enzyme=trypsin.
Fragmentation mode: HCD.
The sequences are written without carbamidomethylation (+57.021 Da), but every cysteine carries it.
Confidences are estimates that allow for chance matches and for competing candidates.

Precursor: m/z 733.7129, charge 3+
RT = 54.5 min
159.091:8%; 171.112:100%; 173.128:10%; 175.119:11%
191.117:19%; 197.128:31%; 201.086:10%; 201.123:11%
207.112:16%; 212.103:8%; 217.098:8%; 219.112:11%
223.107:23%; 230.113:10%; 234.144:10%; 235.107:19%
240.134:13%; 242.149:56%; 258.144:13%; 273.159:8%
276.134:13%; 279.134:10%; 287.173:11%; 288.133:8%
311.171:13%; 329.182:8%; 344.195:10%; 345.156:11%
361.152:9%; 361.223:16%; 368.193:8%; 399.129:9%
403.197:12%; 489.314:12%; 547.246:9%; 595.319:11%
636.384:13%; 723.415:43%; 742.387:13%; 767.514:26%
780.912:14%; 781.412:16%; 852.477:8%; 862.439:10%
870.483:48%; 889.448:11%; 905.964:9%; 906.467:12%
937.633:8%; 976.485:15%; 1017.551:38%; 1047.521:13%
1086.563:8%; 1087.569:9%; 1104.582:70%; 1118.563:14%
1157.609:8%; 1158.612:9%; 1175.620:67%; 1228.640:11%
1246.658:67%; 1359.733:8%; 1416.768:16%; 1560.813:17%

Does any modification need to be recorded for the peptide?
None to report.

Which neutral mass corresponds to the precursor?
(m/z − 1.00728) × 3 = 2198.117 Da.

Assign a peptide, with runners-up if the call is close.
{"IGAFSYGSGLAASFFSFRVSK": 0.99}

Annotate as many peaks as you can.
171.112: b2
1104.582: y9
1175.620: y10
1246.658: y11
242.149: b3
870.483: y7
723.415: y6
1017.551: y8
191.117: internal-AF-CO
235.107: internal-FS
1560.813: y15
207.112: internal-FS-CO
1416.768: y13
781.412: y15 2+ isotope
780.912: y15 2+
258.144: internal-SGL
636.384: y5
240.134: internal-SGL-H2O
276.134: internal-GAF
489.314: y4
906.467: y17 2+ isotope
219.112: internal-AF
1228.640: y11-H2O
234.144: y2
862.439: y16 2+
230.113: internal-AAS
1158.612: y10-H2O isotope
1087.569: y9-H2O isotope
905.964: y17 2+
329.182: internal-SGLA
217.098: internal-FS-H2O
1359.733: y12
212.103: internal-AAS-H2O
1157.609: y10-H2O
1086.563: y9-H2O
852.477: y7-H2O

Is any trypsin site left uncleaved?
Cleavage did not occur after R18; the total is 1.

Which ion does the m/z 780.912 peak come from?
The signal at m/z 780.912 is annotated y15 2+: the last 15 residues (GSGLAASFFSFRVSK), charge 2+.